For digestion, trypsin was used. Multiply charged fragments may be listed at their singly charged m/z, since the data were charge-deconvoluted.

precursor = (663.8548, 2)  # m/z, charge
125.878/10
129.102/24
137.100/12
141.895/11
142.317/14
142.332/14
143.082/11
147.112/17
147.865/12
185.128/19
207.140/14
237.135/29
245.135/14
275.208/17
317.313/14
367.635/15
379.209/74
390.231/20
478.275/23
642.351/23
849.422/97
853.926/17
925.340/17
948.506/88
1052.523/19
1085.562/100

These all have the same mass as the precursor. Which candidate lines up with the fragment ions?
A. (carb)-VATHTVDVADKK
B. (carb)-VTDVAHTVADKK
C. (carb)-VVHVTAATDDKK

Candidate C: (carb)-VVHVTAATDDKK. Matched b and y ion counts: 4 for A, 4 for B and 9 for C.

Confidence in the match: 0.85
Ions assigned:
- 129.102: y1-H2O
- 143.082: b1
- 147.112: y1
- 237.135: int VH
- 275.208: y2
- 379.209: b3
- 390.231: y3
- 478.275: b4
- 849.422: y8
- 948.506: y9
- 1085.562: y10